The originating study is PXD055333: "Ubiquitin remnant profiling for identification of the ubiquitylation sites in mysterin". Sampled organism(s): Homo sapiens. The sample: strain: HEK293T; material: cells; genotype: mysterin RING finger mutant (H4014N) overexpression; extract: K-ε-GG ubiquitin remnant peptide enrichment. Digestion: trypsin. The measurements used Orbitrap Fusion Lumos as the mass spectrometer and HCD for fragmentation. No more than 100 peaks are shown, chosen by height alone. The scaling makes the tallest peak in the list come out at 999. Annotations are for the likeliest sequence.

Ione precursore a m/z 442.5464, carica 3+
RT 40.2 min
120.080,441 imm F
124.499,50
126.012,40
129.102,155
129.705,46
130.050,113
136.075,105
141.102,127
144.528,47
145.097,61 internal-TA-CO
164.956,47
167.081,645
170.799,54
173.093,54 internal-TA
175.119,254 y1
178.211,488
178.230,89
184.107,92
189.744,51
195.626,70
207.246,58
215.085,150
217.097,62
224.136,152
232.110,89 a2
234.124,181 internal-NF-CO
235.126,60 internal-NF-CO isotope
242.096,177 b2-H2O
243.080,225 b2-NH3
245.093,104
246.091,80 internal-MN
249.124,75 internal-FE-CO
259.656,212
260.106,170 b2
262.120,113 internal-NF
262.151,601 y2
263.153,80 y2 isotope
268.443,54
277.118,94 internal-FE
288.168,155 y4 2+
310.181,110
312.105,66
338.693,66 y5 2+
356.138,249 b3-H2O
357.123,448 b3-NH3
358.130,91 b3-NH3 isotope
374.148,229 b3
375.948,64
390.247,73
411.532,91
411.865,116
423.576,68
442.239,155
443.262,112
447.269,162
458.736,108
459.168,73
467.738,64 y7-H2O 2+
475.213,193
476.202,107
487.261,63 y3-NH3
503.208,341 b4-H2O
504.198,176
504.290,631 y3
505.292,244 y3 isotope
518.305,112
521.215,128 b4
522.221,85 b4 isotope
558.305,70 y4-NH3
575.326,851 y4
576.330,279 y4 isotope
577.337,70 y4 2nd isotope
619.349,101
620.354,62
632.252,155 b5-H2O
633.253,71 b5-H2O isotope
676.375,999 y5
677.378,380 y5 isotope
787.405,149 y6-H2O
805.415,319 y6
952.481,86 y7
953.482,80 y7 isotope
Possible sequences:
  QMNFETAK[+114.0429]SR, confident, 99%
Modifications: a diglycine remnant of ubiquitin on K8; Mass error: -1.5 ppm; Explained intensity: 65%; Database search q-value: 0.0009; Protein's organism: Homo sapiens; Measured neutral mass: 1324.617 Da; Specificity: one end was not made by the enzyme